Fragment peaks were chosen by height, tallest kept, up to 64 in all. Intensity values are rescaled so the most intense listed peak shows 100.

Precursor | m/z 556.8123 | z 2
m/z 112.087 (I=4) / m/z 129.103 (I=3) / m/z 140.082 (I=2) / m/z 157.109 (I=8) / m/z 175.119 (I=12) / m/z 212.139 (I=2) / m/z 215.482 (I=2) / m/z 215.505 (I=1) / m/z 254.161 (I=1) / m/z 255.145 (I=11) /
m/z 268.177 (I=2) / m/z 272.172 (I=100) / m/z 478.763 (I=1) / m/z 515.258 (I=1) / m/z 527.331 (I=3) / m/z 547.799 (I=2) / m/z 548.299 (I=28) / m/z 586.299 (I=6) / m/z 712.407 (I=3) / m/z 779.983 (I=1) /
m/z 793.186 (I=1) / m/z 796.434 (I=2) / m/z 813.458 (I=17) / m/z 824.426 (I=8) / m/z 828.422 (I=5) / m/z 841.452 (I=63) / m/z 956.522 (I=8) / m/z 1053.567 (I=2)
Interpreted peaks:
112.087	immonium R-NH3
157.109	y1-H2O
175.119	y1
254.161	y2-H2O
255.145	y2-NH3
268.177	b2-NH3
272.172	y2
478.763	y9 2+
515.258	y5
527.331	b4
548.299	p-NH3 2+
586.299	y6
712.407	b7
813.458	a8
824.426	b8-NH3
828.422	y8
841.452	b8
956.522	y9
Possible identities: {"RKLEAGGEPR": "99%"}
Modified residues: none
Monoisotopic mass: 1111.6098 Da
Precursor error: +0.2 ppm
Share of listed intensity explained: 94%
Bonds covered: 7 of 9
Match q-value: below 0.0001
Species: Frankia alni
Measured neutral mass: 1111.610 Da

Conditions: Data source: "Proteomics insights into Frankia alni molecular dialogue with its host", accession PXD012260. The biological source of the sample is Frankia alni ACN14a. Digest: trypsin. Spectrometer: Q Exactive.